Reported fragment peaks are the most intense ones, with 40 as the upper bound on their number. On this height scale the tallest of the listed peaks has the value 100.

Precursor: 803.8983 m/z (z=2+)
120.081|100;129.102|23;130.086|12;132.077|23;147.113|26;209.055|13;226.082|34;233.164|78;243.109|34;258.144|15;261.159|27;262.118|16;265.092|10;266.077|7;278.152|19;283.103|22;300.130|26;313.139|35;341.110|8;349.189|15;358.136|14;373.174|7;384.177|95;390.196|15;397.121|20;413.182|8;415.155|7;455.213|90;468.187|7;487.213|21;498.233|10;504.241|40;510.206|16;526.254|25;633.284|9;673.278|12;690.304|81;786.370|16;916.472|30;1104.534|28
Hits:
1. LFNQGMILGENNEK (firm)
Mods: none
Theoretical neutral mass: 1605.7821 Da
Mass error: -0.0 ppm
Share of listed intensity explained: 57%
Precursor neutral mass: 1605.782 Da
Peak labels:
120.081|100 [imm(F)];129.102|23 [y1-H2O];130.086|12 [y1-NH3];132.077|23 [?];147.113|26 [y1];209.055|13 [?];226.082|34 [?];233.164|78 [a2];243.109|34 [int NQ];258.144|15 [y2-H2O];261.159|27 [b2];262.118|16 [int FN];265.092|10 [?];266.077|7 [?];278.152|19 [?];283.103|22 [?];300.130|26 [int NQG];313.139|35 [?];341.110|8 [?];349.189|15 [?];358.136|14 [int ENN];373.174|7 [y3-NH3];384.177|95 [?];390.196|15 [y3];397.121|20 [?];413.182|8 [?];415.155|7 [int GENN];455.213|90 [?];468.187|7 [?];487.213|21 [y4-NH3];498.233|10 [?];504.241|40 [y4];510.206|16 [?];526.254|25 [?];633.284|9 [y5];673.278|12 [y6-NH3];690.304|81 [y6];786.370|16 [?];916.472|30 [y8];1104.534|28 [y10]

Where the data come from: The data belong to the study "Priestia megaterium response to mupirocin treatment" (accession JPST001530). This one is from Priestia megaterium NBRC 15308 = ATCC 14581. Proteins were digested with trypsin. Spectra were acquired on Q Exactive.